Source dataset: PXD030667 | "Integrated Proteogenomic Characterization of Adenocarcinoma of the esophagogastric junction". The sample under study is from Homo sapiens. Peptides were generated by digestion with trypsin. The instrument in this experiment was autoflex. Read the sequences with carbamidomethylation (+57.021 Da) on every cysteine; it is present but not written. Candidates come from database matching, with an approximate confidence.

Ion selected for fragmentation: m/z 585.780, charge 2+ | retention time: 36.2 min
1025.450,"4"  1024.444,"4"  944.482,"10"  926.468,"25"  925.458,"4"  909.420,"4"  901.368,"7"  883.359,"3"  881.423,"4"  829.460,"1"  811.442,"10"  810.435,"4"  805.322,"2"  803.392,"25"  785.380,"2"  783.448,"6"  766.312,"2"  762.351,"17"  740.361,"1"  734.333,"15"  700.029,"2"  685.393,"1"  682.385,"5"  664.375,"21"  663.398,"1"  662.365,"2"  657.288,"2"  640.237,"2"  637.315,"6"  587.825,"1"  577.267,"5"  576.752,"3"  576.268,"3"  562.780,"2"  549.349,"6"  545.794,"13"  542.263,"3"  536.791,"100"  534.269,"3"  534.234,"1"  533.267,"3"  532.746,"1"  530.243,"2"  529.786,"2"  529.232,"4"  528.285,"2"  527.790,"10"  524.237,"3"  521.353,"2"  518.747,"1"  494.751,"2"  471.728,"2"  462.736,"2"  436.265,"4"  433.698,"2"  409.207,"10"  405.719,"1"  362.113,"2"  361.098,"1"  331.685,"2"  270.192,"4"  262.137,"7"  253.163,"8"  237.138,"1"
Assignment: LRPS[Phospho]LDFDK [99%]
Formula: C49H80N13O18P; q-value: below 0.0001; From protein: Protein FAM53C (FAM53C, Q9NYF3); Position in protein: 296-304; Species: Homo sapiens; Residues whose order the peaks leave open: P3-S4
Peak labels:
1025.450,"4"[b8 isotope]  1024.444,"4"[b8]  944.482,"10"[n/a]  926.468,"25"[b8-H3PO4]  925.458,"4"[n/a]  909.420,"4"[b7]  901.368,"7"[y7]  883.359,"3"[y7-H2O]  881.423,"4"[a7]  829.460,"1"[n/a]  811.442,"10"[b7-H3PO4]  810.435,"4"[n/a]  805.322,"2"[n/a]  803.392,"25"[y7-H3PO4]  785.380,"2"[n/a]  783.448,"6"[n/a]  766.312,"2"[n/a]  762.351,"17"[b6]  740.361,"1"[n/a]  734.333,"15"[n/a]  700.029,"2"[n/a]  685.393,"1"[n/a]  682.385,"5"[n/a]  664.375,"21"[b6-H3PO4]  663.398,"1"[n/a]  662.365,"2"[n/a]  657.288,"2"[n/a]  640.237,"2"[int PS[Phospho]LDF]  637.315,"6"[y5]  587.825,"1"[n/a]  577.267,"5"[precursor-NH3++]  576.752,"3"[n/a]  576.268,"3"[n/a]  562.780,"2"[n/a]  549.349,"6"[b5-H3PO4]  545.794,"13"[n/a]  542.263,"3"[n/a]  536.791,"100"[precursor-H3PO4++]  534.269,"3"[n/a]  534.234,"1"[b4]  533.267,"3"[n/a]  532.746,"1"[n/a]  530.243,"2"[n/a]  529.786,"2"[n/a]  529.232,"4"[y8++]  528.285,"2"[n/a]  527.790,"10"[n/a]  524.237,"3"[y4]  521.353,"2"[n/a]  518.747,"1"[n/a]  494.751,"2"[n/a]  471.728,"2"[n/a]  462.736,"2"[n/a]  436.265,"4"[b4-H3PO4]  433.698,"2"[n/a]  409.207,"10"[y3]  405.719,"1"[n/a]  362.113,"2"[n/a]  361.098,"1"[n/a]  331.685,"2"[n/a]  270.192,"4"[b2]  262.137,"7"[y2]  253.163,"8"[b2-NH3]  237.138,"1"[n/a]